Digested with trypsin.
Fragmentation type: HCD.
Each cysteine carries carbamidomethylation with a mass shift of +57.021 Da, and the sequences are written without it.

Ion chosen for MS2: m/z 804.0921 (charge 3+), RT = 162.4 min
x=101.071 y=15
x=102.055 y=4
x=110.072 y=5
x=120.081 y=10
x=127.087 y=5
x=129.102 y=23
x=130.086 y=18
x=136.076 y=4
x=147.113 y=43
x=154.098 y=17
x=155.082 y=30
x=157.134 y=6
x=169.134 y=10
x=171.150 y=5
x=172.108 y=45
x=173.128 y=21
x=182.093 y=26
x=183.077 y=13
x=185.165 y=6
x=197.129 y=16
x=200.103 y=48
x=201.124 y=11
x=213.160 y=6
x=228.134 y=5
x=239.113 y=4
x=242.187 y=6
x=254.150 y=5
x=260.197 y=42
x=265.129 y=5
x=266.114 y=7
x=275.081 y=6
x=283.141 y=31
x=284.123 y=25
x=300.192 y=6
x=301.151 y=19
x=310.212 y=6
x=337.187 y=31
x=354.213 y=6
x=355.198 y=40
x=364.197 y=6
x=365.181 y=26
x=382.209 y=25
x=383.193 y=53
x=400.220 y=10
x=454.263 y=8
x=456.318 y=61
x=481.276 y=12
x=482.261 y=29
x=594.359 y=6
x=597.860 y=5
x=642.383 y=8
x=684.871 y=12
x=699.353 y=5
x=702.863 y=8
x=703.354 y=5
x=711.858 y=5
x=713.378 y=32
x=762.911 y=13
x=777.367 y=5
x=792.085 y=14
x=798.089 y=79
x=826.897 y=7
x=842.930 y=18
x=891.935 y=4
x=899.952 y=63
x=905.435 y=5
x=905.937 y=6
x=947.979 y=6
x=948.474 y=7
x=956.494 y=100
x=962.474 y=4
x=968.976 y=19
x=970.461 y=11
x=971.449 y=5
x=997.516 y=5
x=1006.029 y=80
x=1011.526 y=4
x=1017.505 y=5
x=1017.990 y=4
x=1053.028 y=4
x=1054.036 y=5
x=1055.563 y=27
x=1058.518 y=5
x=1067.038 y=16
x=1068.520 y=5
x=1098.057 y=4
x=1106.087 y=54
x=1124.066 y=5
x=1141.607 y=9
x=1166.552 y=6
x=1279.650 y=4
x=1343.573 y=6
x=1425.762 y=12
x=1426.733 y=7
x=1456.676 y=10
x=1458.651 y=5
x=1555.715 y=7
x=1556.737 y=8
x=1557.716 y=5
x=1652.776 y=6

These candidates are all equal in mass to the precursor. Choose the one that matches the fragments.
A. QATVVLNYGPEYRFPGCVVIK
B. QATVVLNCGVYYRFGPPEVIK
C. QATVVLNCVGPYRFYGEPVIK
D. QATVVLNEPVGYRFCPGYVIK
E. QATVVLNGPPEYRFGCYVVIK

C, sequence QATVVLNCVGPYRFYGEPVIK. For the b and y ions, the match counts are 12 for A, 14 for B, 18 for C, 12 for D and 14 for E.

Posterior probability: 99%
Interpreted peaks: 101.07 is a_1, 102.06 is Imm-E, 120.08 is Imm-F, 127.09 is int(GP-CO), 129.10 is y_1-H2O, 130.09 is y_1-NH3, 136.08 is Imm-Y, 147.11 is y_1, 155.08 is int(GP), 169.13 is int(PV-CO), 172.11 is a_2, 173.13 is int(TV-CO), 182.09 is b_2-H2O, 183.08 is b_2-NH3, 185.17 is int(VL-CO), 197.13 is int(PV), 200.10 is b_2, 201.12 is int(TV), 213.16 is int(VL), 228.13 is int(LN), 242.19 is y_2-H2O, 254.15 is int(VGP), 260.20 is y_2, 275.08 is int(NC), 283.14 is b_3-H2O, 284.12 is b_3-NH3, 300.19 is int(TVV), 301.15 is b_3, 310.21 is int(PVI), 382.21 is b_4-H2O, 383.19 is b_4-NH3, 400.22 is b_4, 456.32 is y_4, 481.28 is b_5-H2O, 482.26 is b_5-NH3, 594.36 is b_6-H2O, 642.38 is y_6, 684.87 is y_11 2+, 713.38 is y_12 2+, 762.91 is y_13 2+, 798.09 is precursor-H2O 3+, 842.93 is y_14 2+, 899.95 is y_15 2+, 947.98 is y_16-NH3 2+, 948.47 is y_16-NH3 2+ 13C, 956.49 is y_16 2+, 968.98 is b_17-H2O 2+, 997.52 is y_17-NH3 2+, 1006.03 is y_17 2+, 1017.51 is b_18-H2O 2+, 1017.99 is b_18-NH3 2+, 1055.56 is y_18 2+, 1067.04 is b_19-H2O 2+, 1106.09 is y_19 2+, 1124.07 is b_20-NH3 2+, 1141.61 is y_20 2+, 1425.76 is y_12